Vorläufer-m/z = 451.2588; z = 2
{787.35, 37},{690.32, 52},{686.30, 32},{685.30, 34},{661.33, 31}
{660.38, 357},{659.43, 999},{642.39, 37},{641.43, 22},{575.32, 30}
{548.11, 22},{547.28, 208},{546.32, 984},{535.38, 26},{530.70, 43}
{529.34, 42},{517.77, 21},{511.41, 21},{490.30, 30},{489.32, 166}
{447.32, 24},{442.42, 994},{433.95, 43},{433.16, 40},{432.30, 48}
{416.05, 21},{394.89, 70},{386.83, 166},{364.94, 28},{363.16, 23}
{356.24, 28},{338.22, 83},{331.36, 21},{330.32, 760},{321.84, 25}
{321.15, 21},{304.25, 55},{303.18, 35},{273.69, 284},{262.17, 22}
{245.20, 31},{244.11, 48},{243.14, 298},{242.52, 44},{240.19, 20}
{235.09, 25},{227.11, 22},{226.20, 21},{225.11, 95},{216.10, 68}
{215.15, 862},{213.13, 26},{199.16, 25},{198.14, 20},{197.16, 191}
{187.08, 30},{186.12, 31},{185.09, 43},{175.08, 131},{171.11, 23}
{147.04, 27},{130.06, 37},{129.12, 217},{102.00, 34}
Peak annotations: 175.08: y1 +R | 304.25: y2 +E | 432.30: y3 +K | 489.32: y4 +G | 546.32: y5 +G | 273.69: y5²⁺ | 659.43: y6 +L | 330.32: y6²⁺ | 386.83: y7²⁺ +I | 243.14: b2 +EI | 356.24: b3 +L | 529.34: y5-NH3 | 641.43: y6-H2O | 642.39: y6-NH3 | 225.11: b2-H2O | 338.22: b3-H2O | 102.00: a1 | 215.15: a2 | 442.42: precursor-H2O²⁺ | 490.30: y4+i | 547.28: y5+i | 660.38: y6+i
Top candidate: EILGGKER 0.99
Modifications: none
Chemical formula: C38H68N12O13
Intensity explained: 80%
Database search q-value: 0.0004
Protein: UDP-N-acetylglucosamine 2-epimerase (non-hydrolyzing) (Ccel_0262, B8I569)
Residues: 634-641
Organism: Ruminiclostridium cellulolyticum
Neutral mass: 900.503 Da

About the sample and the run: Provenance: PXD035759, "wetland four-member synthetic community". Sample conditions: organism: Ruminiclostridium cellulolyticum + Desulfovibrio vulgaris + Methanospirillum hungatei + Methanosaeta concilii; strain: H10 + Hildenborough + JF-1 + GP6; material: cells (quad-culture cell pellet); medium: modified VM medium with 10 g/L cellulose. The protein sample was treated with trypsin for digestion. Instrument: LTQ Orbitrap Elite, HCD. Low-resolution MS/MS; allow 0.5 m/z on fragment masses.